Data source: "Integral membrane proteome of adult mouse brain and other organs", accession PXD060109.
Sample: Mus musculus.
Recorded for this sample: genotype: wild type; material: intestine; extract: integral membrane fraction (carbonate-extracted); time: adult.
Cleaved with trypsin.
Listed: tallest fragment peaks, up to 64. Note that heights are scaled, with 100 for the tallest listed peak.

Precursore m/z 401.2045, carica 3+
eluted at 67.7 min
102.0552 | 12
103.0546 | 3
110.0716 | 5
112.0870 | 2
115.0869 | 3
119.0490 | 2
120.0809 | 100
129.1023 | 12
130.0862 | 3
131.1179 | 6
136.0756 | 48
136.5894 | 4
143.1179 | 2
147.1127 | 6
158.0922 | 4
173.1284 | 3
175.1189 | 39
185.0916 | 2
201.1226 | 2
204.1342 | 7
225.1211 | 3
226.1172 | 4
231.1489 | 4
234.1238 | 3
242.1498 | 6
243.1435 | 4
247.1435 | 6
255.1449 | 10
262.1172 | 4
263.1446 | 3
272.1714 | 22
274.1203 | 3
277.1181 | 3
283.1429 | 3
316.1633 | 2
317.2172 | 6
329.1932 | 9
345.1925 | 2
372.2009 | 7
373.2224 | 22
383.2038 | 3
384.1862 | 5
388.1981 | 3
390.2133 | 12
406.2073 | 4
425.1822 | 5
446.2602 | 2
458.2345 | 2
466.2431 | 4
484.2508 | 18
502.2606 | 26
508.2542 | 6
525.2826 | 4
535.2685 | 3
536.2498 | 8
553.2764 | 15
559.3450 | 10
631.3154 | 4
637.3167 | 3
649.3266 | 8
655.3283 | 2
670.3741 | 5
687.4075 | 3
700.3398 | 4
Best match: KNFYFETPR - 99%
Formula: C57H80N14O15; Explained intensity: 72%; Cleavages seen: 7 of 8; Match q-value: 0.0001; Protein's organism: Mus musculus
Peaks accounted for: 102.0552: immonium E, 112.0870: immonium R-NH3, 120.0809: immonium F, 136.0756: immonium Y, 136.5894: y2^2+, 158.0922: y1-NH3, 175.1189: y1, 226.1172: b2-NH3, 234.1238: internal-NF-CO, 243.1435: b2, 255.1449: y2-NH3, 262.1172: internal-NF, 272.1714: y2, 277.1181: internal-FE, 316.1633: y5-H2O^2+, 372.2009: b3-H2O, 373.2224: y3, 390.2133: b3, 425.1822: internal-NFY, 484.2508: y4-H2O, 502.2606: y4, 525.2826: a4, 535.2685: b4-H2O, 536.2498: b4-NH3, 553.2764: b4, 631.3154: y5-H2O, 649.3266: y5, 700.3398: b5